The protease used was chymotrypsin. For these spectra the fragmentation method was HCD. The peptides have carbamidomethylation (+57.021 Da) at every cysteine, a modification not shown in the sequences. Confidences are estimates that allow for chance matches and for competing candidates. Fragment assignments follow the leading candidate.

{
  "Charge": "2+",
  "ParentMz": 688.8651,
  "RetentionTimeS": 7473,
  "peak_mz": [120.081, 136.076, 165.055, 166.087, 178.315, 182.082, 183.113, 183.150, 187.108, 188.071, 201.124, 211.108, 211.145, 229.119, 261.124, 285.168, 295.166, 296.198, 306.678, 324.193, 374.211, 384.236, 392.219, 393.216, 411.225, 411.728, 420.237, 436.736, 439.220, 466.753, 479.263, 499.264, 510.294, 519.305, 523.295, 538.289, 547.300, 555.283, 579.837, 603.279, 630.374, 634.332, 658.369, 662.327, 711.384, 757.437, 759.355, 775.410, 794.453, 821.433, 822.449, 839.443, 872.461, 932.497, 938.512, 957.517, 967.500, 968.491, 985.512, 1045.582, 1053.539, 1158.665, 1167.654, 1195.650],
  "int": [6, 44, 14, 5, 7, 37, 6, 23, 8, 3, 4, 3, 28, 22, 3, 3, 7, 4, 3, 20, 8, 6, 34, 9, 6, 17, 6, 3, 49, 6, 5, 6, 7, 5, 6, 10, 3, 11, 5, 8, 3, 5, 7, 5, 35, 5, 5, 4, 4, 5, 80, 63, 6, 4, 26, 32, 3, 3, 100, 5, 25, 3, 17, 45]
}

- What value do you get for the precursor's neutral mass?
  Neutral mass = 2 × (m/z − 1.00728) = 1375.716 Da.

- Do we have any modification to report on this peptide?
  Yes, record cyclisation to pyroglutamate on the N-terminus.

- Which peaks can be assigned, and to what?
  136.076: imm Y, 182.082: y1, 183.113: a2, 183.150: internal-PL-CO, 201.124: internal-LD-CO, 211.108: b2, 211.145: internal-PL, 229.119: internal-LD, 261.124: internal-YP, 285.168: internal-QR, 295.166: y2, 296.198: a3, 324.193: b3, 374.211: y3-H2O, 384.236: internal-VQR, 392.219: y3, 411.225: a4, 411.728: b7^2, 439.220: b4, 499.264: internal-DVQR, 510.294: a5, 538.289: b5, 547.300: internal-VQRY, 555.283: y4, 711.384: y5, 794.453: a7, 822.449: b7, 839.443: y6, 938.512: y7, 957.517: a8, 967.500: b8-H2O, 968.491: b8-NH3, 985.512: b8, 1053.539: y8, 1167.654: a10, 1195.650: b10

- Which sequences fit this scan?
  [-17.0265]-QVLDVQRYPLY, 99%

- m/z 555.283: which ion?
  The peak at m/z 555.283 is the ion y4, which here means the last 4 residues (YPLY), charge 1+.